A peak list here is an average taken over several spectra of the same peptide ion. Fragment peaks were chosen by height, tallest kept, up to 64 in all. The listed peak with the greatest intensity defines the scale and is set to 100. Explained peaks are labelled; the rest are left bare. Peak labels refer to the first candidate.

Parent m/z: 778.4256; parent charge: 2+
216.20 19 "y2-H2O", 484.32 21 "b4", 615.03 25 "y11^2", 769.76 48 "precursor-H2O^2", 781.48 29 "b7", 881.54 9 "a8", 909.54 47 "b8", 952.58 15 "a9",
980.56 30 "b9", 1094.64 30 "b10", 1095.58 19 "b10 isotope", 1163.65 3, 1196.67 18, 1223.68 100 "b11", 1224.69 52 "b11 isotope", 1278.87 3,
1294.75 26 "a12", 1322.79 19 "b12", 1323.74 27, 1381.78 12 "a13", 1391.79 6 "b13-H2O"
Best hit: LVDRPTVQANEVSK
Confidence: confident
Mods: none | Share of listed intensity explained: 91% | Protein: G/U mismatch-specific DNA glycosylase (mug, P0A9H1) | Position in protein: 69-82 | Protein's organism: Escherichia coli | Residues whose order the peaks leave open: L1-D3, P5-V7, S13-K14

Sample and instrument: The biological material was derived from Escherichia coli. Method used for fragmentation: HCD. The fragment scans are low resolution (about ±0.5 m/z).